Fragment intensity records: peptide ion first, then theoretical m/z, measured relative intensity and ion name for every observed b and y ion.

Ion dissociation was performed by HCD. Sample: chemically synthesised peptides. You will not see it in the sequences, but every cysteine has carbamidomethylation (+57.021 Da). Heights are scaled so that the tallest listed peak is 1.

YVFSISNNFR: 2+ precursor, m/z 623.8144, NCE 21
mass_to_charge = 175.119, rel_int = 0.020, annotation = y_1
mass_to_charge = 263.139, rel_int = 0.760, annotation = b_2
mass_to_charge = 322.187, rel_int = 0.030, annotation = y_2
mass_to_charge = 375.698, rel_int = 0.020, annotation = y_6^2+
mass_to_charge = 410.207, rel_int = 0.150, annotation = b_3
mass_to_charge = 436.230, rel_int = 0.030, annotation = y_3
mass_to_charge = 492.749, rel_int = 0.580, annotation = y_8^2+
mass_to_charge = 497.239, rel_int = 0.110, annotation = b_4
mass_to_charge = 542.283, rel_int = 0.040, annotation = y_9^2+
mass_to_charge = 550.273, rel_int = 0.110, annotation = y_4
mass_to_charge = 610.324, rel_int = 0.050, annotation = b_5
mass_to_charge = 637.305, rel_int = 0.690, annotation = y_5
mass_to_charge = 697.356, rel_int = 0.020, annotation = b_6
mass_to_charge = 750.389, rel_int = 0.230, annotation = y_6
mass_to_charge = 837.421, rel_int = 0.400, annotation = y_7
mass_to_charge = 984.490, rel_int = 1.000, annotation = y_8
mass_to_charge = 1083.558, rel_int = 0.030, annotation = y_9

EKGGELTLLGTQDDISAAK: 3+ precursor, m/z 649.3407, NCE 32
mass_to_charge = 147.113, rel_int = 0.160, annotation = y_1
mass_to_charge = 218.150, rel_int = 0.160, annotation = y_2
mass_to_charge = 258.145, rel_int = 0.050, annotation = b_2
mass_to_charge = 289.187, rel_int = 0.140, annotation = y_3
mass_to_charge = 315.166, rel_int = 0.020, annotation = b_3
mass_to_charge = 372.188, rel_int = 0.020, annotation = b_4
mass_to_charge = 376.219, rel_int = 0.420, annotation = y_4
mass_to_charge = 414.727, rel_int = 0.060, annotation = b_8^2+
mass_to_charge = 424.211, rel_int = 0.040, annotation = y_8^2+
mass_to_charge = 471.269, rel_int = 0.010, annotation = b_9^2+
mass_to_charge = 474.735, rel_int = 0.090, annotation = y_9^2+
mass_to_charge = 489.303, rel_int = 0.200, annotation = y_5
mass_to_charge = 501.230, rel_int = 0.030, annotation = b_5
mass_to_charge = 550.303, rel_int = 0.040, annotation = b_11^2+
mass_to_charge = 559.788, rel_int = 0.050, annotation = y_11^2+
mass_to_charge = 604.330, rel_int = 0.200, annotation = y_6
mass_to_charge = 614.314, rel_int = 0.120, annotation = b_6
mass_to_charge = 715.362, rel_int = 0.380, annotation = b_7
mass_to_charge = 719.357, rel_int = 0.620, annotation = y_7
mass_to_charge = 816.428, rel_int = 0.020, annotation = y_16^2+
mass_to_charge = 828.446, rel_int = 0.570, annotation = b_8
mass_to_charge = 847.416, rel_int = 0.350, annotation = y_8
mass_to_charge = 941.530, rel_int = 0.120, annotation = b_9
mass_to_charge = 948.463, rel_int = 0.260, annotation = y_9
mass_to_charge = 998.552, rel_int = 0.060, annotation = b_10
mass_to_charge = 1005.485, rel_int = 1.000, annotation = y_10
mass_to_charge = 1118.569, rel_int = 0.170, annotation = y_11

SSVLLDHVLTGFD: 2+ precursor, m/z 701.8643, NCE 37
mass_to_charge = 134.045, rel_int = 0.286, annotation = y_1
mass_to_charge = 175.071, rel_int = 0.330, annotation = b_2
mass_to_charge = 274.140, rel_int = 0.483, annotation = b_3
mass_to_charge = 281.113, rel_int = 0.703, annotation = y_2
mass_to_charge = 338.135, rel_int = 0.088, annotation = y_3
mass_to_charge = 387.224, rel_int = 0.330, annotation = b_4
mass_to_charge = 439.182, rel_int = 0.110, annotation = y_4
mass_to_charge = 500.308, rel_int = 0.132, annotation = b_5
mass_to_charge = 615.335, rel_int = 0.165, annotation = b_6
mass_to_charge = 752.394, rel_int = 1.000, annotation = b_7
mass_to_charge = 851.462, rel_int = 0.736, annotation = b_8
mass_to_charge = 964.546, rel_int = 0.297, annotation = b_9
mass_to_charge = 1122.615, rel_int = 0.220, annotation = b_11

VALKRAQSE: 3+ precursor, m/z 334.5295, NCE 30
mass_to_charge = 148.060, rel_int = 0.730, annotation = y_1
mass_to_charge = 171.113, rel_int = 0.350, annotation = b_2
mass_to_charge = 235.092, rel_int = 0.390, annotation = y_2
mass_to_charge = 359.696, rel_int = 0.280, annotation = y_6^2+
mass_to_charge = 416.238, rel_int = 0.450, annotation = y_7^2+
mass_to_charge = 451.756, rel_int = 0.670, annotation = y_8^2+
mass_to_charge = 590.289, rel_int = 0.270, annotation = y_5
mass_to_charge = 718.384, rel_int = 1.000, annotation = y_6
mass_to_charge = 831.468, rel_int = 0.120, annotation = y_7

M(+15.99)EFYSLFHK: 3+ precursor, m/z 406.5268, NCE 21
mass_to_charge = 147.113, rel_int = 0.090, annotation = y_1
mass_to_charge = 216.124, rel_int = 0.210, annotation = y_3^2+
mass_to_charge = 272.666, rel_int = 0.180, annotation = y_4^2+
mass_to_charge = 277.085, rel_int = 0.160, annotation = b_2
mass_to_charge = 284.172, rel_int = 0.200, annotation = y_2
mass_to_charge = 316.182, rel_int = 0.240, annotation = y_5^2+
mass_to_charge = 397.713, rel_int = 0.780, annotation = y_6^2+
mass_to_charge = 424.154, rel_int = 0.250, annotation = b_3
mass_to_charge = 431.240, rel_int = 1.000, annotation = y_3
mass_to_charge = 471.248, rel_int = 0.670, annotation = y_7^2+
mass_to_charge = 535.769, rel_int = 0.200, annotation = y_8^2+
mass_to_charge = 544.324, rel_int = 0.330, annotation = y_4
mass_to_charge = 587.217, rel_int = 0.130, annotation = b_4
mass_to_charge = 631.356, rel_int = 0.400, annotation = y_5
mass_to_charge = 674.249, rel_int = 0.130, annotation = b_5
mass_to_charge = 794.420, rel_int = 0.090, annotation = y_6

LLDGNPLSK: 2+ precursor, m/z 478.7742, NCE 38
mass_to_charge = 147.113, rel_int = 0.060, annotation = y_1
mass_to_charge = 227.175, rel_int = 0.140, annotation = b_2
mass_to_charge = 234.145, rel_int = 0.420, annotation = y_2
mass_to_charge = 342.202, rel_int = 0.020, annotation = b_3
mass_to_charge = 347.229, rel_int = 0.070, annotation = y_3
mass_to_charge = 444.282, rel_int = 1.000, annotation = y_4
mass_to_charge = 558.325, rel_int = 0.040, annotation = y_5
mass_to_charge = 610.320, rel_int = 0.030, annotation = b_6
mass_to_charge = 615.346, rel_int = 0.280, annotation = y_6
mass_to_charge = 730.373, rel_int = 0.740, annotation = y_7
mass_to_charge = 843.457, rel_int = 0.230, annotation = y_8

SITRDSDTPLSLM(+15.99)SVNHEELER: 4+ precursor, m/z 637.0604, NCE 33
mass_to_charge = 175.119, rel_int = 0.290, annotation = y_1
mass_to_charge = 201.123, rel_int = 0.320, annotation = b_2
mass_to_charge = 304.162, rel_int = 0.070, annotation = y_2
mass_to_charge = 406.698, rel_int = 0.100, annotation = y_6^2+
mass_to_charge = 417.246, rel_int = 0.080, annotation = y_3
mass_to_charge = 438.707, rel_int = 0.090, annotation = b_8^2+
mass_to_charge = 458.222, rel_int = 0.030, annotation = y_11^3+
mass_to_charge = 463.720, rel_int = 0.130, annotation = y_7^2+
mass_to_charge = 487.233, rel_int = 0.100, annotation = b_9^2+
mass_to_charge = 513.254, rel_int = 0.060, annotation = y_8^2+
mass_to_charge = 546.288, rel_int = 0.180, annotation = y_4
mass_to_charge = 556.770, rel_int = 0.260, annotation = y_9^2+
mass_to_charge = 557.279, rel_int = 0.300, annotation = y_14^3+
mass_to_charge = 573.299, rel_int = 0.090, annotation = b_5
mass_to_charge = 630.288, rel_int = 0.490, annotation = y_10^2+
mass_to_charge = 660.331, rel_int = 0.070, annotation = b_6
mass_to_charge = 675.331, rel_int = 0.300, annotation = y_5
mass_to_charge = 686.830, rel_int = 0.240, annotation = y_11^2+
mass_to_charge = 730.346, rel_int = 0.800, annotation = y_12^2+
mass_to_charge = 775.358, rel_int = 1.000, annotation = b_7
mass_to_charge = 782.373, rel_int = 0.070, annotation = y_20^3+
mass_to_charge = 786.888, rel_int = 0.290, annotation = y_13^2+
mass_to_charge = 812.390, rel_int = 0.260, annotation = y_6
mass_to_charge = 835.414, rel_int = 0.260, annotation = y_14^2+
mass_to_charge = 876.406, rel_int = 0.910, annotation = b_8
mass_to_charge = 926.433, rel_int = 0.470, annotation = y_7
mass_to_charge = 1025.501, rel_int = 0.140, annotation = y_8
mass_to_charge = 1086.543, rel_int = 0.050, annotation = b_10
mass_to_charge = 1112.533, rel_int = 0.320, annotation = y_9
mass_to_charge = 1259.568, rel_int = 0.050, annotation = y_10

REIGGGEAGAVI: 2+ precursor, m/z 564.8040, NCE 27
mass_to_charge = 132.102, rel_int = 0.080, annotation = y_1
mass_to_charge = 231.170, rel_int = 0.230, annotation = y_2
mass_to_charge = 385.693, rel_int = 0.080, annotation = b_8^2+
mass_to_charge = 399.235, rel_int = 0.010, annotation = b_3
mass_to_charge = 414.204, rel_int = 0.350, annotation = b_9^2+
mass_to_charge = 449.723, rel_int = 0.340, annotation = b_10^2+
mass_to_charge = 499.257, rel_int = 0.060, annotation = b_11^2+
mass_to_charge = 699.342, rel_int = 0.060, annotation = b_7
mass_to_charge = 770.379, rel_int = 0.050, annotation = b_8
mass_to_charge = 827.401, rel_int = 0.250, annotation = b_9
mass_to_charge = 898.438, rel_int = 1.000, annotation = b_10
mass_to_charge = 997.506, rel_int = 0.170, annotation = b_11

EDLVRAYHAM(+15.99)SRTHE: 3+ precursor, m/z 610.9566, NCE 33
mass_to_charge = 148.060, rel_int = 0.364, annotation = y_1
mass_to_charge = 245.077, rel_int = 0.273, annotation = b_2
mass_to_charge = 285.119, rel_int = 0.136, annotation = y_2
mass_to_charge = 358.161, rel_int = 0.091, annotation = b_3
mass_to_charge = 424.190, rel_int = 0.364, annotation = y_7^2+
mass_to_charge = 492.749, rel_int = 0.864, annotation = b_8^2+
mass_to_charge = 528.267, rel_int = 0.364, annotation = b_9^2+
mass_to_charge = 542.268, rel_int = 0.136, annotation = y_4
mass_to_charge = 601.785, rel_int = 0.227, annotation = b_10^2+
mass_to_charge = 609.770, rel_int = 0.091, annotation = y_10^2+
mass_to_charge = 629.300, rel_int = 0.318, annotation = y_5
mass_to_charge = 684.367, rel_int = 0.136, annotation = b_6
mass_to_charge = 687.820, rel_int = 0.091, annotation = y_11^2+
mass_to_charge = 723.351, rel_int = 0.091, annotation = b_12^2+
mass_to_charge = 737.354, rel_int = 0.136, annotation = y_12^2+
mass_to_charge = 773.875, rel_int = 0.091, annotation = b_13^2+
mass_to_charge = 776.336, rel_int = 0.318, annotation = y_6
mass_to_charge = 793.896, rel_int = 0.136, annotation = y_13^2+
mass_to_charge = 842.405, rel_int = 0.182, annotation = b_14^2+
mass_to_charge = 847.431, rel_int = 1.000, annotation = b_7
mass_to_charge = 851.410, rel_int = 0.227, annotation = y_14^2+
mass_to_charge = 984.490, rel_int = 0.227, annotation = b_8

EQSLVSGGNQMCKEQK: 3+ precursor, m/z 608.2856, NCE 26
mass_to_charge = 258.108, rel_int = 0.050, annotation = b_2
mass_to_charge = 275.171, rel_int = 0.020, annotation = y_2
mass_to_charge = 561.755, rel_int = 0.020, annotation = y_9^2+
mass_to_charge = 590.266, rel_int = 0.170, annotation = y_10^2+
mass_to_charge = 633.782, rel_int = 1.000, annotation = y_11^2+
mass_to_charge = 683.316, rel_int = 0.710, annotation = y_12^2+
mass_to_charge = 692.340, rel_int = 0.020, annotation = y_5
mass_to_charge = 739.858, rel_int = 0.150, annotation = y_13^2+
mass_to_charge = 783.374, rel_int = 0.560, annotation = y_14^2+
mass_to_charge = 823.380, rel_int = 0.020, annotation = y_6
mass_to_charge = 1266.557, rel_int = 0.020, annotation = y_11

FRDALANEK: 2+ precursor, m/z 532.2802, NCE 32
mass_to_charge = 147.113, rel_int = 0.786, annotation = y_1
mass_to_charge = 276.155, rel_int = 0.286, annotation = y_2
mass_to_charge = 304.177, rel_int = 0.143, annotation = b_2
mass_to_charge = 390.198, rel_int = 0.214, annotation = y_3
mass_to_charge = 419.204, rel_int = 0.143, annotation = b_3
mass_to_charge = 461.235, rel_int = 0.214, annotation = y_4
mass_to_charge = 490.241, rel_int = 0.143, annotation = b_4
mass_to_charge = 603.325, rel_int = 0.571, annotation = b_5
mass_to_charge = 645.357, rel_int = 0.071, annotation = y_6
mass_to_charge = 674.362, rel_int = 0.929, annotation = b_6
mass_to_charge = 760.384, rel_int = 0.214, annotation = y_7
mass_to_charge = 788.405, rel_int = 1.000, annotation = b_7
mass_to_charge = 917.448, rel_int = 0.643, annotation = b_8

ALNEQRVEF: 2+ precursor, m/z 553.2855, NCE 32
mass_to_charge = 166.086, rel_int = 0.210, annotation = y_1
mass_to_charge = 185.128, rel_int = 0.220, annotation = b_2
mass_to_charge = 295.129, rel_int = 0.020, annotation = y_2
mass_to_charge = 299.171, rel_int = 0.070, annotation = b_3
mass_to_charge = 356.690, rel_int = 0.030, annotation = b_6^2+
mass_to_charge = 428.214, rel_int = 0.020, annotation = b_4
mass_to_charge = 461.225, rel_int = 0.010, annotation = y_7^2+
mass_to_charge = 550.298, rel_int = 0.120, annotation = y_4
mass_to_charge = 678.357, rel_int = 0.340, annotation = y_5
mass_to_charge = 712.374, rel_int = 0.120, annotation = b_6
mass_to_charge = 807.400, rel_int = 0.320, annotation = y_6
mass_to_charge = 811.442, rel_int = 0.060, annotation = b_7
mass_to_charge = 921.442, rel_int = 1.000, annotation = y_7
mass_to_charge = 940.485, rel_int = 0.120, annotation = b_8
mass_to_charge = 1034.526, rel_int = 0.030, annotation = y_8

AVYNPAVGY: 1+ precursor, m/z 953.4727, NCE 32
mass_to_charge = 171.113, rel_int = 0.350, annotation = b_2
mass_to_charge = 182.081, rel_int = 0.150, annotation = y_1
mass_to_charge = 239.103, rel_int = 0.240, annotation = y_2
mass_to_charge = 334.176, rel_int = 0.340, annotation = b_3
mass_to_charge = 338.171, rel_int = 0.370, annotation = y_3
mass_to_charge = 409.208, rel_int = 0.070, annotation = y_4
mass_to_charge = 448.219, rel_int = 0.320, annotation = b_4
mass_to_charge = 506.261, rel_int = 1.000, annotation = y_5
mass_to_charge = 545.272, rel_int = 0.260, annotation = b_5
mass_to_charge = 616.309, rel_int = 0.270, annotation = b_6
mass_to_charge = 620.304, rel_int = 0.030, annotation = y_6
mass_to_charge = 715.377, rel_int = 0.050, annotation = b_7
mass_to_charge = 772.399, rel_int = 0.010, annotation = b_8

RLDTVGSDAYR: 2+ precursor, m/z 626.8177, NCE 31
mass_to_charge = 175.119, rel_int = 0.500, annotation = y_1
mass_to_charge = 385.219, rel_int = 0.625, annotation = b_3
mass_to_charge = 409.219, rel_int = 1.000, annotation = y_3
mass_to_charge = 844.416, rel_int = 0.875, annotation = b_8
mass_to_charge = 868.416, rel_int = 0.625, annotation = y_8
mass_to_charge = 915.453, rel_int = 0.250, annotation = b_9
mass_to_charge = 1078.516, rel_int = 0.125, annotation = b_10
mass_to_charge = 1096.527, rel_int = 0.125, annotation = y_10